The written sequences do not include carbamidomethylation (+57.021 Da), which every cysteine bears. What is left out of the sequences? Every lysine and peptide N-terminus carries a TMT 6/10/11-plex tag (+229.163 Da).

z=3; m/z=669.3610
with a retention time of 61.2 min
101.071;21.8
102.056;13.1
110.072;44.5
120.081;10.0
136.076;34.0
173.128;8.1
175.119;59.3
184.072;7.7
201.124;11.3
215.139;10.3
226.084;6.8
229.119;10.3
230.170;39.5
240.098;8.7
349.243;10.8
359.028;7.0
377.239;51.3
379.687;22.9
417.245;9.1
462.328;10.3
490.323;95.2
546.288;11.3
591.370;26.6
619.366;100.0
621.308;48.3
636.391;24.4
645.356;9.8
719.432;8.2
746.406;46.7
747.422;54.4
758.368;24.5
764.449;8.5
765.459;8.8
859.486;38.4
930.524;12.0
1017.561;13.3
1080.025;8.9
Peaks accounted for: 175.12 -> y_1+ +R, 417.25 -> y_3+ +IE, 546.29 -> y_4+ +E, 645.36 -> y_5+ +V, 746.41 -> y_6+ +T, 859.49 -> y_7+ +L, 930.52 -> y_8+ +A, 1017.56 -> y_9+ +S, 377.24 -> b_1+ +F, 490.32 -> b_2+ +L, 619.37 -> b_3+ +E, 747.42 -> b_4+ +Q, 349.24 -> a_1+, 462.33 -> a_2+, 591.37 -> a_3+, 719.43 -> a_4+, 173.13 -> internal TV-CO, 201.12 -> internal TV, 215.14 -> internal LT, 229.12 -> internal VE, 101.07 -> imm(Q), 102.06 -> imm(E), 120.08 -> imm(F), 230.17 -> intact tag
Assignment: FLEQQNSALTVEIER
P(correct): 99%
Lower-ranked matches: n/a
Modifications: only the fixed ones
Formula: C85[13C]4H145N22[15N]O29
Cleavages seen: 12 of 14
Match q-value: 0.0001
Precursor neutral mass: 2005.061 Da

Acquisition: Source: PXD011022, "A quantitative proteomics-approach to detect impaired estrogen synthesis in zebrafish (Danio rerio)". The sample was obtained from Danio rerio. Digestion protease: trypsin. The mass spectrometer used for acquisition was Q Exactive.